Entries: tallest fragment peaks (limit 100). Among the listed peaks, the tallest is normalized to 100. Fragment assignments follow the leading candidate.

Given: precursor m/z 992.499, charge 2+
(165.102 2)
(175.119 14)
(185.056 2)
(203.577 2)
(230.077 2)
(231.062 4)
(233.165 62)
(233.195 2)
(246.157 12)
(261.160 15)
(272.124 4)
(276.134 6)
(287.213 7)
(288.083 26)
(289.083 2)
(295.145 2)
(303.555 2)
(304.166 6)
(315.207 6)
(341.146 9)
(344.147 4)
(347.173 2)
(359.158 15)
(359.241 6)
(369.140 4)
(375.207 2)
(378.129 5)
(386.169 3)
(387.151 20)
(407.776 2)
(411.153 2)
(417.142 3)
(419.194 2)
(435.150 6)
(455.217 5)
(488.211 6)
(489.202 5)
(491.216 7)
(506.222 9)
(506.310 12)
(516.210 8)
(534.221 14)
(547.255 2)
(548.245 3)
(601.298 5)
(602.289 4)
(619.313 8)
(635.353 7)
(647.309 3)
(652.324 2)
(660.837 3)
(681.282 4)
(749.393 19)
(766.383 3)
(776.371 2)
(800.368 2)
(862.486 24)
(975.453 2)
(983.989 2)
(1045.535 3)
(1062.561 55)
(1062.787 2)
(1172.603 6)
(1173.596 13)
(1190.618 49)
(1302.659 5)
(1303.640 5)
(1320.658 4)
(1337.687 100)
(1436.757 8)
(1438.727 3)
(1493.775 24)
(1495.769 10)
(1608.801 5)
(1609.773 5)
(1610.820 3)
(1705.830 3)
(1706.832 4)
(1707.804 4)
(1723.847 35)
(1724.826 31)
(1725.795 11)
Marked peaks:
* 175.12 = y1
* 231.06 = N(+0.98)D internal
* 233.17 = a2
* 246.16 = y2
* 261.16 = b2
* 272.12 = DGV internal
* 276.13 = FQ internal
* 288.08 = N(+0.98)DG internal
* 304.17 = GVF internal
* 344.15 = IN(+0.98)D internal
* 347.17 = FQA internal
* 359.16 = b3-NH3
* 359.24 = y3
* 375.21 = VFQ internal
* 387.15 = N(+0.98)DGV internal
* 419.19 = DGVF internal
* 491.22 = b4
* 506.31 = y4
* 619.31 = a6
* 635.35 = y5
* 647.31 = b6
* 660.84 = y11-NH3^2
* 749.39 = y6
* 776.37 = b7-H2O
* 862.49 = y7
* 975.45 = b9-H2O
* 983.99 = prec-NH3^2
* 1045.54 = y9-NH3
* 1062.56 = y9
* 1172.60 = y10-H2O
* 1173.60 = y10-NH3
* 1190.62 = y10
* 1320.66 = y11-NH3
* 1337.69 = y11
* 1436.76 = y12
* 1493.78 = y13
* 1608.80 = y14
* 1705.83 = y15-H2O
* 1706.83 = y15-H2O M+1
* 1723.85 = y15
First choice: FIN(+0.98)DGVFQAELNEFLAR
Confidence: 95%
Mods: deamidation on N3 | Elemental formula: C91H134N22O28 | Matched intensity: 74% | Neutral mass: 1982.983 Da

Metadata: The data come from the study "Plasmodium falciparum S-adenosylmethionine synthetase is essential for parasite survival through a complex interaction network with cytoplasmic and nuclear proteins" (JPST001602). Recorded for this sample: organism: Plasmodium falciparum; strain: NF54; extract: streptavidin pull-down of biotinylated proteins; method: nanoLC-MS/MS Orbitrap Exploris 480 DDA positive mode. The peptides result from digestion with trypsin. Frag. method: HCD.